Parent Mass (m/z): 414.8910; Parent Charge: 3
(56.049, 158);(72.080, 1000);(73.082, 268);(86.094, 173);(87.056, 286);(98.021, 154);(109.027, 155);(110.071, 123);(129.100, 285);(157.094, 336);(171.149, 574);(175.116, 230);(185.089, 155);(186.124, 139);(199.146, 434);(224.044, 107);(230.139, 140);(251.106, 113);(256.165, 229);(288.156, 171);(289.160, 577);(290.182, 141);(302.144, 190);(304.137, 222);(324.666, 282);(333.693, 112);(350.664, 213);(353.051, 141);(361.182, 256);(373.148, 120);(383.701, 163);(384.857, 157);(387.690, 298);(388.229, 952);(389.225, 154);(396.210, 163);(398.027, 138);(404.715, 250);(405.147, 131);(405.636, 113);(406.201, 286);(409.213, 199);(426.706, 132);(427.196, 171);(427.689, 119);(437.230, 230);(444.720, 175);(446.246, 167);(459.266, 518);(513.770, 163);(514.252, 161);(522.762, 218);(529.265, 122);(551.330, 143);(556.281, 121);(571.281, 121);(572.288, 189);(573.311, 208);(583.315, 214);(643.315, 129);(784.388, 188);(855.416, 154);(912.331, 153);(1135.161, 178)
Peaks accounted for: 175.12 [y1 +R], 289.16 [y2 +N], 388.23 [y3 +V], 459.27 [y4 +A], 230.14 [y4 2+], 573.31 [y5 +N], 387.69 [y8 2+ +GGS], 444.72 [y10 2+ +GG], 522.76 [y12 2+ +GV], 572.29 [y13 2+ +V], 199.15 [b2 +VV], 256.17 [b3 +G], 583.32 [b8], 784.39 [b10 +SN], 855.42 [b11 +A], 556.28 [y5-NH3], 643.32 [y6-NH3], 514.25 [y12-NH3 2+], 171.15 [a2], 409.21 [precursor-NH3 3+], 72.08 [Imm-V], 87.06 [Imm-N]
Top candidate: VVGVGGGGSNAVNR
Confidence in the match: very strong, 99%
Molecular formula: C50H87N19O18
Share of listed intensity explained: 50%
Bond coverage: 11 of 13
Precursor neutral mass: 1241.651 Da

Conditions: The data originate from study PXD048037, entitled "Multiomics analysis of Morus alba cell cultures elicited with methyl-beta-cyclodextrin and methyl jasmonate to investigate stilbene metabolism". The specimen is from Morus alba. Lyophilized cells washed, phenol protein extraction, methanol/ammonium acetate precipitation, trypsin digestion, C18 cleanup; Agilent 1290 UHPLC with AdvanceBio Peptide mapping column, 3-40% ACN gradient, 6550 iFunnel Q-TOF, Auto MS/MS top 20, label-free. Recorded for this sample: material: suspension culture cells; extract: total protein, phenol extraction, tryptic digest. Protease: trypsin. Fragmentation was carried out by CID, with 6550 iFunnel Q-TOF LC/MS as the instrument.